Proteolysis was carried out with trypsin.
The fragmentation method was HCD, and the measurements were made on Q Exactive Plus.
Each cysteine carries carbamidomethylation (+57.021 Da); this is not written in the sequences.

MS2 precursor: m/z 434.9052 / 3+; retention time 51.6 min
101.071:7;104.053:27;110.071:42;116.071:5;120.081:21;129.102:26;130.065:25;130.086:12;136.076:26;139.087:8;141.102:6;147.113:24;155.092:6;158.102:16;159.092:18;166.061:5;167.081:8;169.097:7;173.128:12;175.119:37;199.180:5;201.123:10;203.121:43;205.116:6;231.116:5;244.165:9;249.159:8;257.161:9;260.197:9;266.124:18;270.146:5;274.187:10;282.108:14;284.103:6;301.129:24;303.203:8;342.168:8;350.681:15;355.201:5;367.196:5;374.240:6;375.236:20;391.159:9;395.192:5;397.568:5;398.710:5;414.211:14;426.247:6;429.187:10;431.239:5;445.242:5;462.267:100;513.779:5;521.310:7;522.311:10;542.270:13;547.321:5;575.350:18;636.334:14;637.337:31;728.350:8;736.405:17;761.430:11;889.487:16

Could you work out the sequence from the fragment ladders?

The precursor ion (m/z 434.9052, charge 3+) has a neutral mass of 1301.694 Da.

Stepping through the y ions from the C-terminus, beginning from water plus a proton (19.018):
y1 175.119: +156.101 = R
y2 274.187: +99.068 = V
y3 375.236: +101.049 = T
y4 462.267: +87.031 = S
y5 575.350: +113.083 = L/I
y6 761.430: +186.080 = W
y7 889.487: +128.057 = Q
Beyond the last y ion, up to the whole peptide (MH+): 413.21 = residues not identified by this step

b ladder (N-terminus first), start = proton (1.007):
b 414.211: +413.204 = residues not identified by this step
b 542.270: +128.059 = Q
b 728.350: +186.080 = W

That gives <413.204>QWLSTVR; these steps do not settle the rest. I and L are not distinguished.

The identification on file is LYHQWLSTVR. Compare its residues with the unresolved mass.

413.204 Da is LYH, whose residues add up to 413.206.
Its calculated mass is 1301.688 Da, and the precursor gives 1301.694.

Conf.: confident, 99%
Fragment annotation: immonium Q at 101.071, immonium H at 110.071, immonium Y at 136.076, immonium W at 159.092, y1 at 175.119, a2 at 249.159, y2-NH3 at 257.161, y2 at 274.187, y3 at 375.236, b3 at 414.211, internal YHQ at 429.187, y7(2+) at 445.242, y4 at 462.267, y8(2+) at 513.779, b4 at 542.270, y5 at 575.350, b5 at 728.350, y6 at 761.430, y7 at 889.487